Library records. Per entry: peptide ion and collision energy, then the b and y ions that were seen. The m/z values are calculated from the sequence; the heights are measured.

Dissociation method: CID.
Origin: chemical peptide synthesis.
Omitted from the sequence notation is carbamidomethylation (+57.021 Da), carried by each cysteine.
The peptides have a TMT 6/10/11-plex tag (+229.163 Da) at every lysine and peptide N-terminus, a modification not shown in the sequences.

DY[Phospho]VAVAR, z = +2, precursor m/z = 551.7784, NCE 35
175.119 (21) (y1+);
246.156 (42) (y2+);
345.224 (30) (y3+);
416.262 (4) (y4+);
515.330 (7) (y5+);
588.227 (6) (b2+);
687.295 (17) (b3+);
758.360 (68) (y6+);
857.401 (100) (b5+);
928.438 (62) (b6+)

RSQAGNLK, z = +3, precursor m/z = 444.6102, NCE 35
188.642 (3) (y1++);
193.639 (6) (b1++);
237.155 (6) (b2++);
245.184 (6) (y2++);
301.185 (11) (b3++);
302.205 (3) (y3++);
330.716 (6) (y4++);
336.703 (9) (b4++);
365.214 (20) (b5++);
366.234 (9) (y5++);
376.276 (100) (y1+);
386.271 (14) (b1+);
422.235 (100) (b6++);
430.264 (34) (y6++);
473.303 (14) (b2+);
473.780 (6) (y7++);
478.777 (31) (b7++);
489.360 (51) (y2+);
601.362 (17) (b3+);
603.403 (26) (y3+);
660.424 (20) (y4+);
672.399 (3) (b4+);
729.421 (6) (b5+);
731.461 (17) (y5+);
843.463 (6) (b6+)

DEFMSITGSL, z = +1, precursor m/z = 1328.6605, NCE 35
474.240 (21) (b2+);
621.308 (39) (b3+);
752.349 (61) (b4+);
839.381 (100) (b5+);
952.465 (93) (b6+);
984.471 (1) (y9+);
1053.512 (88) (b7+);
1110.534 (50) (b8+);
1197.566 (94) (b9+)

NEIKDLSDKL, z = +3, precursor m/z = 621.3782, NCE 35
344.213 (5) (b1+);
472.302 (10) (b4++);
473.256 (15) (b2+);
489.360 (54) (y2+);
529.816 (100) (b5++);
586.340 (24) (b3+);
604.387 (10) (y3+);
629.874 (7) (b7++);
638.897 (12) (y7++);
687.387 (98) (b8++);
691.419 (12) (y4+);
695.440 (26) (y8++);
759.961 (9) (y9++);
804.503 (43) (y5+);
919.530 (5) (y6+);
1058.625 (2) (b5+);
1373.768 (2) (b8+)

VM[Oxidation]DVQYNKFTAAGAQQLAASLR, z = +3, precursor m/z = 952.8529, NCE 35
591.301 (22) (b3+);
800.434 (22) (b9++);
850.958 (11) (b10++);
881.512 (11) (y15++);
886.510 (33) (y8+);
921.995 (33) (b12++);
938.534 (11) (y16++);
981.491 (22) (b6+);
1014.569 (22) (y10+);
1084.095 (11) (y18++);
1085.606 (22) (y11+);
1133.629 (100) (y19++);
1156.643 (22) (y12+);
1191.142 (11) (y20++);
1241.662 (11) (b19++);
1257.691 (22) (y13+);
1264.660 (22) (y21++)